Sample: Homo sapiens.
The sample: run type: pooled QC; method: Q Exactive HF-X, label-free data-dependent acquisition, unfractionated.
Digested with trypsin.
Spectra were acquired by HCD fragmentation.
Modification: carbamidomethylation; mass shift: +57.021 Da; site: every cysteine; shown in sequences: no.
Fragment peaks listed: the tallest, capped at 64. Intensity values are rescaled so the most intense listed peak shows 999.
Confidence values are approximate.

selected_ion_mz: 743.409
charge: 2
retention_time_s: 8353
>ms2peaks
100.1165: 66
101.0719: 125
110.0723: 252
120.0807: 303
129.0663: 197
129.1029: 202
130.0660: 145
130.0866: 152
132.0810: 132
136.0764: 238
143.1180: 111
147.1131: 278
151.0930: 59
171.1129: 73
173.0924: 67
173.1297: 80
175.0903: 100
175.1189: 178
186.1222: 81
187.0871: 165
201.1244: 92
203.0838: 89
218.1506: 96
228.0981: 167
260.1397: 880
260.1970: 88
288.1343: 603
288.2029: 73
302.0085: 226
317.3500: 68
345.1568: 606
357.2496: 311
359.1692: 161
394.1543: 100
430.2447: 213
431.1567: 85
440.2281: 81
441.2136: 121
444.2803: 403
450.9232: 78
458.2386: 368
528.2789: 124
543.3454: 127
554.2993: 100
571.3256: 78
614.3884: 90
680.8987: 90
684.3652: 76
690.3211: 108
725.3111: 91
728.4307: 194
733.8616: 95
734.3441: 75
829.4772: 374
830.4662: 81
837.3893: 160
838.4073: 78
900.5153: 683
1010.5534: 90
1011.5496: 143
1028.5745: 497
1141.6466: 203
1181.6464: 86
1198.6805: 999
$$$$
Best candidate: TWGLQATNAVSPLK
ID confidence: 99%
PTMs: none
Theoretical neutral mass: 1484.7987 Da
Bond coverage: 12 of 13
Taxon: Homo sapiens
Order not shown by the fragments: T1-W2
Matched peaks: 147.1131 y1 | 260.1970 y2 | 357.2496 y3 | 444.2803 y4 | 543.3454 y5 | 614.3884 y6 | 728.4307 y7 | 829.4772 y8 | 900.5153 y9 | 1028.5745 y10 | 1198.6805 y12 | 288.1343 b2 | 345.1568 b3 | 458.2386 b4 | 129.1029 y1-H2O | 130.0866 y1-NH3 | 1010.5534 y10-H2O | 1011.5496 y10-NH3 | 1181.6464 y12-NH3 | 684.3652 y13-NH3^2 | 440.2281 b4-H2O | 260.1397 a2 | 430.2447 a4 | 143.1180 int. GL-CO | 171.1129 int. GL | 173.0924 int. AT | 101.0719 Imm-Q